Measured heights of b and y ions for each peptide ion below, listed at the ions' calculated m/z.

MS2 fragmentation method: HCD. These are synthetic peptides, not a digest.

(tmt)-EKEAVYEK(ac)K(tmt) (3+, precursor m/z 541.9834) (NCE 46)
273.694 | 6 = y2²⁺
308.679 | 4 = b3²⁺
376.276 | 100 = y1
419.747 | 1 = y4²⁺
487.308 | 53 = b2
546.381 | 52 = y2
616.350 | 55 = b3
675.424 | 27 = y3
687.387 | 43 = b4
786.456 | 9 = b5
838.487 | 17 = y4
937.556 | 2 = y5

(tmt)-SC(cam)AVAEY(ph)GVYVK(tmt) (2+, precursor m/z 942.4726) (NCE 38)
317.202 | 21 = b1
376.276 | 100 = y1
475.344 | 25 = y2
477.233 | 25 = b2
548.270 | 51 = b3
638.407 | 25 = y3
647.338 | 49 = b4
718.376 | 22 = b5
737.476 | 8 = y4
794.497 | 11 = y5
847.418 | 19 = b6
1037.527 | 7 = y6
1147.469 | 9 = b8
1246.538 | 9 = b9

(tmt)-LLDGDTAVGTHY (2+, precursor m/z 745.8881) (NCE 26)
319.140 | 88 = y2
343.254 | 13 = b1
420.188 | 14 = y3
456.338 | 7 = b2
477.209 | 43 = y4
571.365 | 41 = b3
576.278 | 22 = y5
628.387 | 2 = b4
647.315 | 6 = y6
655.351 | 97 = b11²⁺
743.414 | 57 = b5
748.362 | 34 = y7
844.461 | 18 = b6
915.498 | 71 = b7
920.411 | 27 = y9
1014.567 | 76 = b8
1035.438 | 5 = y10
1071.588 | 41 = b9
1148.522 | 12 = y11
1172.636 | 100 = b10

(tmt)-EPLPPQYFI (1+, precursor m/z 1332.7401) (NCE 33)
279.170 | 1 = y2
359.213 | 33 = b1
456.266 | 17 = b2
569.350 | 60 = b3
666.402 | 7 = b4
667.345 | 7 = y5
764.398 | 100 = y6
891.514 | 7 = b6
974.535 | 5 = y8
1054.577 | 5 = b7
1201.646 | 3 = b8

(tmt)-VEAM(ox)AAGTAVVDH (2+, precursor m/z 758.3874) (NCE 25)
156.077 | 100 = y1
271.104 | 100 = y2
329.239 | 12 = b1
370.172 | 56 = y3
458.281 | 12 = b2
469.241 | 16 = y4
529.318 | 4 = b3
540.278 | 8 = y5
676.354 | 8 = b4
698.347 | 8 = y7
747.391 | 8 = b5
818.428 | 16 = b6
875.449 | 8 = b7
976.497 | 8 = b8
1047.534 | 20 = b9
1146.603 | 36 = b10
1245.671 | 32 = b11
1360.698 | 40 = b12

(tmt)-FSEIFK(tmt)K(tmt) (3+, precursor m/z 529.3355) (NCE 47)
376.276 | 100 = y1
377.239 | 29 = b1
440.805 | 8 = y3²⁺
464.271 | 25 = b2
497.347 | 8 = y4²⁺
561.868 | 6 = y5²⁺
593.313 | 75 = b3
605.384 | 33 = y6²⁺
605.865 | 8 = b6²⁺
706.397 | 32 = b4
733.534 | 7 = y2
853.466 | 17 = b5
880.602 | 8 = y3